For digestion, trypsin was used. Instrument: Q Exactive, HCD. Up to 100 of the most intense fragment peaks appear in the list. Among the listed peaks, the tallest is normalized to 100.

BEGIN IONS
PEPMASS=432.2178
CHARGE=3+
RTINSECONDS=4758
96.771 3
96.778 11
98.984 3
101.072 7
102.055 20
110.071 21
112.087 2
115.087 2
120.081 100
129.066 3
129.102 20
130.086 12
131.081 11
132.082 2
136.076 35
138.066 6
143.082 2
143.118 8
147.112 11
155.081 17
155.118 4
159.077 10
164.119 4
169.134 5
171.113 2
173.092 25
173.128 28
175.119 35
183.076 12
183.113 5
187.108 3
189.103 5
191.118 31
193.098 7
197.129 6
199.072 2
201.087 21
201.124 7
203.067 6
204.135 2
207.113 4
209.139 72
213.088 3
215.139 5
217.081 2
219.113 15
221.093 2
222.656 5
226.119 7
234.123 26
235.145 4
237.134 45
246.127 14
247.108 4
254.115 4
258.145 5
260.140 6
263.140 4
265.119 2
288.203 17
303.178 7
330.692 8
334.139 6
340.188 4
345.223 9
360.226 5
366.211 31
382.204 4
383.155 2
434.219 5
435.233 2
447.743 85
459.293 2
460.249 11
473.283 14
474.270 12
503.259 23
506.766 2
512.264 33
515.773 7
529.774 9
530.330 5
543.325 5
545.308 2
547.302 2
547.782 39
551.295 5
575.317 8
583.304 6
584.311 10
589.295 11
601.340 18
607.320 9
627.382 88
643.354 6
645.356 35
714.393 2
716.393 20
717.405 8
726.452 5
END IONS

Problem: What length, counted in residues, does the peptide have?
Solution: Residue count: 11.

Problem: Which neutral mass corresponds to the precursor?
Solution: Computed: 1293.632 Da. Method: (m/z − 1.00728) × 3.

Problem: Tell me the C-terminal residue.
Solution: That is arginine (R).

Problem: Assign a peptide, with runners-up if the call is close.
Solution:
1. EAAEYASEIRR (almost certain, 99%)

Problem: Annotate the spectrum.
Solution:
  175.119 y1
  222.656 y3^2
  330.692 y5^2
  366.211 y6^2
  447.743 y7^2
  512.264 y8^2
  547.782 y9^2
  583.304 y10^2
  201.087 b2
  643.354 y5-NH3
  714.393 y6-NH3
  503.259 y8-H2O^2
  183.076 b2-H2O
  254.115 b3-H2O
  383.155 b4-H2O
  102.055 a1
  173.092 a2
  112.087 imm. R-NH3
  136.076 imm. Y